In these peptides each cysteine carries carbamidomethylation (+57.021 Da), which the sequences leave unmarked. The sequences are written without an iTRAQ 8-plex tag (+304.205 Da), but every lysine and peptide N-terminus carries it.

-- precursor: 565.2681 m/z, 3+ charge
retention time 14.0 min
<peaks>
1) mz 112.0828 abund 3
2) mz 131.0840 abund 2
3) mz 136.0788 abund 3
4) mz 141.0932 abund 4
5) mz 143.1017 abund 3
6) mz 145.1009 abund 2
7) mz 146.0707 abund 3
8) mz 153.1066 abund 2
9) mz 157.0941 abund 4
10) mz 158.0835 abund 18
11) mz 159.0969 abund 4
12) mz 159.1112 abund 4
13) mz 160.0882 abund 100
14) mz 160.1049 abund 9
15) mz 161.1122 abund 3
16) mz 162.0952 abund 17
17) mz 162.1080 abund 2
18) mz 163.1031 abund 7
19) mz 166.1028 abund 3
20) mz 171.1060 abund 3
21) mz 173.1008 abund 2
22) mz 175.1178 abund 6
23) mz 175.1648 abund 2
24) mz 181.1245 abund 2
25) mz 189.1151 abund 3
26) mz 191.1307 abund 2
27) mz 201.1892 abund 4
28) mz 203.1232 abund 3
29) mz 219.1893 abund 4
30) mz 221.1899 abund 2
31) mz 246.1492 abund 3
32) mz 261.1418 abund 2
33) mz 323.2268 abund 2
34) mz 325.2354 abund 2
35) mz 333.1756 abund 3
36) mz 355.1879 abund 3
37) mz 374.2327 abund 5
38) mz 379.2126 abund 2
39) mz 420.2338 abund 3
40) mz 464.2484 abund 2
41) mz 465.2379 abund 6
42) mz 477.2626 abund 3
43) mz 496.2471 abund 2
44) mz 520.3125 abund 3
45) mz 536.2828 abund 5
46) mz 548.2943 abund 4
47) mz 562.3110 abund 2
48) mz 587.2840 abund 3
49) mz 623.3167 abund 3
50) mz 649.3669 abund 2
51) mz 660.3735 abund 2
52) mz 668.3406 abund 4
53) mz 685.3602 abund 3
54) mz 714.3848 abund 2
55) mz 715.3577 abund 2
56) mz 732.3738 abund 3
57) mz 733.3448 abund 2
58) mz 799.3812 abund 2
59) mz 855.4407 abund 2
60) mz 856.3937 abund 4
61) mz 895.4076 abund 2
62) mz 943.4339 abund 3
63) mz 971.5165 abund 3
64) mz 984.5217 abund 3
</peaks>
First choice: CASQSGMTAYGTR [fairly confident]
Modified residues: only the fixed ones
Chemical formula: C61[13C]7H112N21[15N]O24S2
Precursor error: -2.5 ppm
Intensity explained: 11%
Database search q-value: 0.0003
Organism: Mus musculus
Stretches of unproven order: T8-A9, Y10-T12
Fragment matches: {"175.1178": "y(1)", "496.2471": "y(4)", "668.3406": "y(6)", "799.3812": "y(7)", "856.3937": "y(8)", "943.4339": "y(9)", "465.2379": "b(1)", "536.2828": "b(2)", "623.3167": "b(3)", "895.4076": "b(6)"}

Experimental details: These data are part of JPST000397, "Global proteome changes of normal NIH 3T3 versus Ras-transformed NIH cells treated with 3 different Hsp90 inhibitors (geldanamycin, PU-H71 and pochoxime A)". Sample from Mus musculus. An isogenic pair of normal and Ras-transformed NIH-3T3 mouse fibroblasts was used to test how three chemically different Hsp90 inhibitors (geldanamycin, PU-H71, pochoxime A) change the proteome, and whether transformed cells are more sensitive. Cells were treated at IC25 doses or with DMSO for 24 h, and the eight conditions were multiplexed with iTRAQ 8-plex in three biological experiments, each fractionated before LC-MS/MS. Recorded for this sample: material: cultured fibroblast cells; time: 24 h treatment; medium: DMEM with 10% fetal bovine serum; mixed in run: normal NIH-3T3 and Ras-transformed NIH-3T3 cells treated with vehicle (DMSO), geldanamycin, PU-H71 or pochoxime A. Digestion protease: trypsin. The experiment used TripleTOF 5600 as its mass spectrometer.